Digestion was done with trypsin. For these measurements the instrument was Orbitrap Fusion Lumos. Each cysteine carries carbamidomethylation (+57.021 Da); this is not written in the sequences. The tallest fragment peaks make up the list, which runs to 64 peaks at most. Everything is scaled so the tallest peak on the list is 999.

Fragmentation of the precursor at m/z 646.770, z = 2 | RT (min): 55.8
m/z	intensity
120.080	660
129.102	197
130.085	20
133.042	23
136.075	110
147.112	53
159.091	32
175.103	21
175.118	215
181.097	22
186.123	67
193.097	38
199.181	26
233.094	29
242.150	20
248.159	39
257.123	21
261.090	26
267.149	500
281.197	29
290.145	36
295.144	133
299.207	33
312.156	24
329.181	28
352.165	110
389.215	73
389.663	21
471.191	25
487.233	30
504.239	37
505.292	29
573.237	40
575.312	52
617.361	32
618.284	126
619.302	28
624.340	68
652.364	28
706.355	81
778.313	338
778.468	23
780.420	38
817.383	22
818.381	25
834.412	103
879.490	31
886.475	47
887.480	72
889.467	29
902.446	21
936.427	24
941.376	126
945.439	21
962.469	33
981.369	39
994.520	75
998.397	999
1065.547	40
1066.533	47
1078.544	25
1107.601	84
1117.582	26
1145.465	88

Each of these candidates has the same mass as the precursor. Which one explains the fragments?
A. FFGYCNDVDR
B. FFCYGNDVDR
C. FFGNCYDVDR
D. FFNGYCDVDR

Selected: A, FFGYCNDVDR.

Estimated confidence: 99%
Fragment matches: 120.080 -> imm(F) | 133.042 -> imm(C(cam)) | 136.075 -> imm(Y) | 175.118 -> y1+ | 267.149 -> a2+ | 290.145 -> y2+ | 295.144 -> b2+ | 352.165 -> b3+ | 389.215 -> y3+ | 389.663 -> y6++ | 471.191 -> y7++ | 504.239 -> y4+ | 573.237 -> y9++ | 618.284 -> y5+ | 778.313 -> y6+ | 941.376 -> y7+ | 981.369 -> y8-NH3+ | 998.397 -> y8+ | 1145.465 -> y9+